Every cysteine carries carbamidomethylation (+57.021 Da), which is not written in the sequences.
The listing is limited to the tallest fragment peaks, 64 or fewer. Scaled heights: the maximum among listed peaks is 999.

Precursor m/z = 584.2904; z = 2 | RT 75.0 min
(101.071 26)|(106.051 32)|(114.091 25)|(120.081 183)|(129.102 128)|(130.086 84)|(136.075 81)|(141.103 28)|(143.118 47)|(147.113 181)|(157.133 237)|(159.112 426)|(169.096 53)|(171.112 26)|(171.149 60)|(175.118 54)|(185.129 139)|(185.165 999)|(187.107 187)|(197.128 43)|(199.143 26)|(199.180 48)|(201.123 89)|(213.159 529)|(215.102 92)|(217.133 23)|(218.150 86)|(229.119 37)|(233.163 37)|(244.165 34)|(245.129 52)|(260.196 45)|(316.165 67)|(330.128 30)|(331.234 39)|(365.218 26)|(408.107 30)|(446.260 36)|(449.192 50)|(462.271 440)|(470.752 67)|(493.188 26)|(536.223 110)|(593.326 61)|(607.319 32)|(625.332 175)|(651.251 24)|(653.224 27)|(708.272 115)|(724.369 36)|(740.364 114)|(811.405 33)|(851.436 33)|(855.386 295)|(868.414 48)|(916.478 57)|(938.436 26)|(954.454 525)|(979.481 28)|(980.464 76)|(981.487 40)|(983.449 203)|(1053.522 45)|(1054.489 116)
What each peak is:
m/z 147.113: y1
m/z 218.150: y2
m/z 331.234: y3
m/z 446.260: y4
m/z 593.326: y5
m/z 724.369: y6
m/z 811.405: y7
m/z 868.414: y8
m/z 983.449: y9
m/z 1054.489: y10
m/z 185.129: b2
m/z 129.102: y1-H2O
m/z 130.086: y1-NH3
m/z 201.123: y2-NH3
m/z 157.133: a2
m/z 120.081: F immonium
Putative peptide: LAN[Deamidated]GSMFDIAK (99%)
Modifications: deamidation on N3
Precursor error: +1.8 ppm
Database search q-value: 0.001
Observed mass: 1166.566 Da

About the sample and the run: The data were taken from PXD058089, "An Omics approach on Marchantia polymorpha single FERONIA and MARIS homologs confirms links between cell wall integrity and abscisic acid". The sample was taken from Marchantia polymorpha. Conditions of this sample: run type: fraction series; material: thallus with rhizoids; pooled conditions: Tak-1, Tak-2, Mpfer-1, Mpmri-1; extract: strong cation exchange fractionation; fraction: SCX fraction 5. Proteolysis: trypsin. Instrument = Q Exactive Plus; fragmentation = HCD.